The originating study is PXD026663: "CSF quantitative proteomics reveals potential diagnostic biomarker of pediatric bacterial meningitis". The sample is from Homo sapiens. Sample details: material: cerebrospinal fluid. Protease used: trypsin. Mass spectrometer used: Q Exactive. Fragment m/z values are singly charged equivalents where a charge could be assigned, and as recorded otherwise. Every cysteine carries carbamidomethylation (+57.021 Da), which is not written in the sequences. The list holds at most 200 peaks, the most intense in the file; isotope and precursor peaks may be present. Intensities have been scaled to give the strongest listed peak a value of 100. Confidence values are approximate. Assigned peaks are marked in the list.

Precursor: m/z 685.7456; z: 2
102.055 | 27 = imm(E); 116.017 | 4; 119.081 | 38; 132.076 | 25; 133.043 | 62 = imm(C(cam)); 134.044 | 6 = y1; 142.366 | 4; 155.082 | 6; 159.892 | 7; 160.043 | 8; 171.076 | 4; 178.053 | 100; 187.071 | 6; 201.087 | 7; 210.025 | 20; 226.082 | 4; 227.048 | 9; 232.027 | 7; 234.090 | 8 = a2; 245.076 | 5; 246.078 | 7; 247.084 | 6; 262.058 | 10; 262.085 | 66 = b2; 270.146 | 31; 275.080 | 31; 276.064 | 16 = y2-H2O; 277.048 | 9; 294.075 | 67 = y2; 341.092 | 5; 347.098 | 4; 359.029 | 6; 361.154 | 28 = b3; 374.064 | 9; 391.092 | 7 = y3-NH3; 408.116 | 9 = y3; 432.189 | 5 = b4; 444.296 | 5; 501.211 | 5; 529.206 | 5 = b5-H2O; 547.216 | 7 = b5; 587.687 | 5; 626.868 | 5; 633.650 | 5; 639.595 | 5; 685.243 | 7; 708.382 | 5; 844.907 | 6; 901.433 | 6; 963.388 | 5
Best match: TCVADESAENCD, firm
Calculated monoisotopic mass: 1369.4762 Da
Precursor mass error: +0.3 ppm
Intensity explained: 42%
Bond coverage: 7 of 11
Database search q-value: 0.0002
Protein match: Albumin (ALB, P02768)
Location: 76-87
Protein's organism: Homo sapiens
Neutral mass: 1369.477 Da
Residues whose order the peaks leave open: T1-C2, E6-E9